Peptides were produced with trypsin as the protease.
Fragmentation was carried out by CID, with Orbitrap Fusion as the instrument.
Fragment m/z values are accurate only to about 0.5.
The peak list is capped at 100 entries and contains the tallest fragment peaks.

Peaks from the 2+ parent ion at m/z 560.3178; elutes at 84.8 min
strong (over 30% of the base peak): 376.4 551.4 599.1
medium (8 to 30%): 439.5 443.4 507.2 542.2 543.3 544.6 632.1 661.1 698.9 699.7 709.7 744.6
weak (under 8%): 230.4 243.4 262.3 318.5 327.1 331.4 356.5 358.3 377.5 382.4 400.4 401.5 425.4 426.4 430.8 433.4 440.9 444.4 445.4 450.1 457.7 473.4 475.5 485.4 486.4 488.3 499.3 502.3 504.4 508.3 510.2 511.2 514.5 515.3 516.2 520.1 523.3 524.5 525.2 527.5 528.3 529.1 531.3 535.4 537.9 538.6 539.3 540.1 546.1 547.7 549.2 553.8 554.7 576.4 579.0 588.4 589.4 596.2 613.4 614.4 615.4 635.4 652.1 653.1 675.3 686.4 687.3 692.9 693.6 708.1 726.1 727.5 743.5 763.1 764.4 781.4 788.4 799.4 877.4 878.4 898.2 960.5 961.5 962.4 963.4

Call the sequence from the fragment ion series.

Converting the precursor at m/z 560.3178 (2+) to neutral mass gives 1118.621 Da.

From a start of water plus a proton (19.018), the y ions read from the C-terminal end:
y1 376.4: +357.4 = K(+229.16)
y2 507.2: +130.8 = M
y3 635.4: +128.2 = Q
y4 764.4: +129.0 = E
Going from the last y ion to the whole peptide (MH+): 355.2 = a gap of unknown composition

Here is the b series, read from the N-terminus and starting from a proton (1.007):
b2 243.4: +242.4 = perhaps E + L/I, or N + Q (order unknown)
b3 356.5: +113.1 = L/I
b4 485.4: +128.9 = E
b5 613.4: +128.0 = Q
b6 744.6: +131.2 = M
Subtracting water and the last b ion from MH+: 357.0 = K(+229.16)

These steps get as far as <gap 242.4>LEQMK(tmt), leaving the gaps open. Each L may be isoleucine.

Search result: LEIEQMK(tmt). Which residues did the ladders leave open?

242.4: LE, 242.127 by calculation
Calculated mass 1118.621 Da; observed 1118.621 Da.

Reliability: 90%
Assignments: 376.4 [y1]; 507.2 [y2]; 635.4 [y3]; 764.4 [y4]; 439.5 [y5^2+]; 243.4 [b2]; 356.5 [b3]; 485.4 [b4]; 613.4 [b5]; 744.6 [b6]; 727.5 [b6-NH3]; 551.4 [precursor-H2O^2+]; 377.5 [y1 13C]; 486.4 [b4 13C]; 508.3 [y2 13C]; 614.4 [b5 13C]